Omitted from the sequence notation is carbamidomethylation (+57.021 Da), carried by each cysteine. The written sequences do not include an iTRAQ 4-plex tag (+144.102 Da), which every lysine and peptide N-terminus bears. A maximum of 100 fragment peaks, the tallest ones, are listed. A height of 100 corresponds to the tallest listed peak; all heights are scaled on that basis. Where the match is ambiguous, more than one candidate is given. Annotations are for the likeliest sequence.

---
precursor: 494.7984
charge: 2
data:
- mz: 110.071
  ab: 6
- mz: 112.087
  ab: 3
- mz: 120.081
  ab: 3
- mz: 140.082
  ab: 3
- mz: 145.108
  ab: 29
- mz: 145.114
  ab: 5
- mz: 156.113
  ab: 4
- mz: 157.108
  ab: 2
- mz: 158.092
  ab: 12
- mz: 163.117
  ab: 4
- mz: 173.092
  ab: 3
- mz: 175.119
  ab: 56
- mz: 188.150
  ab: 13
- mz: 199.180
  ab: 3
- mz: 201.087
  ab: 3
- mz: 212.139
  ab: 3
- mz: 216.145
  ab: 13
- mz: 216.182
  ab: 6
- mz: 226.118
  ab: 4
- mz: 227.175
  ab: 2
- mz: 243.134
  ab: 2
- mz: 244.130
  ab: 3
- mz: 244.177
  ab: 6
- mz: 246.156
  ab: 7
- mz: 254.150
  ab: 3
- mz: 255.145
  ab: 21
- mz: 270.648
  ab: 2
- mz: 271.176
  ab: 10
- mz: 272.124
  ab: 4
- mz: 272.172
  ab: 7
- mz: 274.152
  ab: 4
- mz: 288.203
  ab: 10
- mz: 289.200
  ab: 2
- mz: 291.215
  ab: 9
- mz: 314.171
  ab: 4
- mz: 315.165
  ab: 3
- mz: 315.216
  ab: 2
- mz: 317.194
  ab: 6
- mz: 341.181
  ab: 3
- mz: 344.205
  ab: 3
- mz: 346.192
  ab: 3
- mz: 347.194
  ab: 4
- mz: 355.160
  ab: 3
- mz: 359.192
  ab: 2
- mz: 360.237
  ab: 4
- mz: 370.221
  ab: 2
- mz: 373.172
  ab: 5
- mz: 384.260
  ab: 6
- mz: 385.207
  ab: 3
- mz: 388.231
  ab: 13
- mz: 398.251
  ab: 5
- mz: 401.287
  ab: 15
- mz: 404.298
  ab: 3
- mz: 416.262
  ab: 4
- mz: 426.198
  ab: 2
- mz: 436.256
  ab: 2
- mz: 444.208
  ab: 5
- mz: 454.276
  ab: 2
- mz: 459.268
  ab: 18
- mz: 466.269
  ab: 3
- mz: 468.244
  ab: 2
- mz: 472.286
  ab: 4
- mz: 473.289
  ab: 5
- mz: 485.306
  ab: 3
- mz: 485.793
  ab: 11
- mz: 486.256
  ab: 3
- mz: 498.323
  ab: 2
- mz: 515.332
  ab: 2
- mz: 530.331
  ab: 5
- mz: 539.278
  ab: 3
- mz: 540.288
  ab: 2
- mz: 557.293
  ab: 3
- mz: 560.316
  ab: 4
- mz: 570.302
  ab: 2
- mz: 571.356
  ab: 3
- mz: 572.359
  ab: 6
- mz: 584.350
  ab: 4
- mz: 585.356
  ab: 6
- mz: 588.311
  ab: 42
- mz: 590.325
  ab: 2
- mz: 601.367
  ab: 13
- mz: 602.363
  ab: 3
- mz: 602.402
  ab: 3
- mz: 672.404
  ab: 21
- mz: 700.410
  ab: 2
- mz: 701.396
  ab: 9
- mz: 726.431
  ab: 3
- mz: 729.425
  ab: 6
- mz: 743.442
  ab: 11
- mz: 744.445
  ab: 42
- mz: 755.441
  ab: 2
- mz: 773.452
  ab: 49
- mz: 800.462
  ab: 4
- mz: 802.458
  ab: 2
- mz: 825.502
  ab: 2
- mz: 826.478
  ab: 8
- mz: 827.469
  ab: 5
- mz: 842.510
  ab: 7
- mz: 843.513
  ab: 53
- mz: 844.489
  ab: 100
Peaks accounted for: 175.12: y1+ +R, 288.20: y2+ +L, 401.29: y3+ +L, 530.33: y4+ +E, 601.37: y5+ +A, 672.40: y6+ +A, 773.45: y7+ +T, 216.15: b1+ +A, 317.19: b2+ +T, 388.23: b3+ +A, 459.27: b4+ +A, 588.31: b5+ +E, 701.40: b6+ +L, 157.11: y1-H2O+, 158.09: y1-NH3+, 271.18: y2-NH3+, 384.26: y3-NH3+, 755.44: y7-H2O+, 370.22: b3-H2O+, 570.30: b5-H2O+, 188.15: a1+, 289.20: a2+, 360.24: a3+, 560.32: a5+, 485.79: prec-H2O++, 226.12: int TAA-H2O, 244.13: int TAA, 272.12: int AAE, 314.17: int AEL, 373.17: int TAAE, 385.21: int AAEL, 112.09: imm R-NH3, 145.11: whole tag
Ranked matches:
- ATAAELLR [0.99]
Modifications: only the fixed ones
Theoretical neutral mass: 987.5835 Da
Mass error: -1.2 ppm
Matched intensity: 47%
Bonds covered: 7 of 7
Source protein: Retinol dehydrogenase 14 (Rdh14, Q9ERI6)
Taxon: Mus musculus
Stretches of unproven order: none

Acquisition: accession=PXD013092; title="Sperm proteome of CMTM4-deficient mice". Source organism: Mus musculus. Digestion: trypsin. Recorded on Q Exactive.